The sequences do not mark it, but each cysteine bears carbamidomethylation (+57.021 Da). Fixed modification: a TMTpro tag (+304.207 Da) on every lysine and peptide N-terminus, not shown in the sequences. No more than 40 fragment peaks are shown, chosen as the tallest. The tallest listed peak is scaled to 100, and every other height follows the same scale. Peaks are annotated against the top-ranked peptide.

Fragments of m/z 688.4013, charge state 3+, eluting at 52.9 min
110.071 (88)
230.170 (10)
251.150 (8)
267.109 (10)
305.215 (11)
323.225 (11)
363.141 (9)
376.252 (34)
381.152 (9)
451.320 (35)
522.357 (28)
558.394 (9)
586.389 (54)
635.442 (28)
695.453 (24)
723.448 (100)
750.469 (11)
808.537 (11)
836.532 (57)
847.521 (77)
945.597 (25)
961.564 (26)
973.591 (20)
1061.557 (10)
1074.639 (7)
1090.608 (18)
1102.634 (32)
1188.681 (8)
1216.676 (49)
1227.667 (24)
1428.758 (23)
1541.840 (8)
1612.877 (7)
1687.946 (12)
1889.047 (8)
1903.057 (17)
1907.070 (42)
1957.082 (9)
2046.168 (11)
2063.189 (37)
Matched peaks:
Imm-H	110.071
int. LH	251.150
int. HE	267.109
cleaved tag	305.215
int. HEN-H2O	363.141
b1	376.252
int. HEN	381.152
y1	451.320
y2	522.357
a3	558.394
b3	586.389
y3	635.442
a4	695.453
b4	723.448
y4	750.469
a5	808.537
b5	836.532
y5	847.521
a6	945.597
y6	961.564
b6	973.591
a7	1074.639
y7	1090.608
b7	1102.634
a8	1188.681
b8	1216.676
y8	1227.667
b10	1428.758
b11	1541.840
b12	1612.877
y12	1687.946
precursor	2063.189
Top candidate: APLHLHENPDLAK (0.99)
Monoisotopic mass: 2062.1821 Da
Explained intensity: 88%
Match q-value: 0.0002
Protein match: NCK associated protein 1 like (Nckap1l, A0ABK0L3V1)
Protein positions: 501-513
Organism: Rattus norvegicus
Measured neutral mass: 2062.182 Da

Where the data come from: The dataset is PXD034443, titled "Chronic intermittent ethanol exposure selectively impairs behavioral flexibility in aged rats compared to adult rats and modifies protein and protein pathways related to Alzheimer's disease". The sample material stems from Rattus norvegicus. Conditions of this sample: material: hippocampus; time: young adult (8 weeks old at start); tmt mix: ethanol gavage and water gavage rats; fraction: 3. Protease for the digest: trypsin. The instrument used was Q Exactive HF.